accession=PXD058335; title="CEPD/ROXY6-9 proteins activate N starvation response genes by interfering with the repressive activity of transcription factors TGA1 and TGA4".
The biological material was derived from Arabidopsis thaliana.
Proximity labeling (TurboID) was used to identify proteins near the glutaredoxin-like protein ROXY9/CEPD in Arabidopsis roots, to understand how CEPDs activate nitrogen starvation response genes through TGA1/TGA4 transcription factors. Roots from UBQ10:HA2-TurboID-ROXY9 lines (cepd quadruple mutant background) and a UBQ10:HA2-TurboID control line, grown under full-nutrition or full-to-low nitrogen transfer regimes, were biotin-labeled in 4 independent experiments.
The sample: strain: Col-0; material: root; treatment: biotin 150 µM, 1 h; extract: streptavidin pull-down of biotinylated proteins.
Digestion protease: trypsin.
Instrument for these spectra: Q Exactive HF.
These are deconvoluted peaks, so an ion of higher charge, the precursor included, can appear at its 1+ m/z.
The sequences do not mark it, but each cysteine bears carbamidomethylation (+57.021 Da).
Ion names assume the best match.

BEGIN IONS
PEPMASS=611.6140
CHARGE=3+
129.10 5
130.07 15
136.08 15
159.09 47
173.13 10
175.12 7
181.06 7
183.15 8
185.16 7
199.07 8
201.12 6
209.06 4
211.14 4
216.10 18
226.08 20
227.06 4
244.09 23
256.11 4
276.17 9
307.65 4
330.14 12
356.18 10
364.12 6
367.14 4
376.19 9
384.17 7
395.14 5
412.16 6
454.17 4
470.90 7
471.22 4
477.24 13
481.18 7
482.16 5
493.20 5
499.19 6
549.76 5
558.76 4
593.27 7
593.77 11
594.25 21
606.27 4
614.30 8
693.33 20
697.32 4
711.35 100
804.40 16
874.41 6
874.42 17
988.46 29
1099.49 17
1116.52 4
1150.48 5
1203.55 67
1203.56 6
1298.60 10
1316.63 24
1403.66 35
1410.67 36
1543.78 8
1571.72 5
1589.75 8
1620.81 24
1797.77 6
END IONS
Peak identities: 136.08 [Imm-Y] | 159.09 [Imm-W] | 173.13 [internal SL-CO] | 175.12 [y1] | 201.12 [internal SL] | 216.10 [a2] | 226.08 [b2-H2O] | 227.06 [b2-NH3] | 244.09 [b2] | 307.65 [y5^2] | 330.14 [internal SQN] | 356.18 [y6^2] | 376.19 [y3] | 412.16 [b3-H2O] | 477.24 [y4] | 493.20 [internal SQNY] | 499.19 [b4-H2O] | 549.76 [y9-H2O^2] | 558.76 [y9^2] | 593.27 [y10-H2O^2] | 593.77 [y10-NH3^2] | 614.30 [y5] | 693.33 [y12-H2O^2] | 711.35 [y6] | 874.42 [y7] | 988.46 [y8] | 1099.49 [y9-NH3] | 1116.52 [y9] | 1203.55 [y10] | 1316.63 [y11] | 1403.66 [y12] | 1589.75 [y13]
Shortlist: {"ENWSLSQNYPHTSNR": "almost certain, 99%"}
Molecular formula: C78H113N25O27 | Calculated mass: 1831.8238 Da | Bonds covered: 12 of 14 | Protein match: Polyadenylation and cleavage factor homolog 4 (PCFS4, Q0WPF2) | Position in protein: 411-425 | Taxon: Arabidopsis thaliana | Stretches of unproven order: E1-N2, S13-N14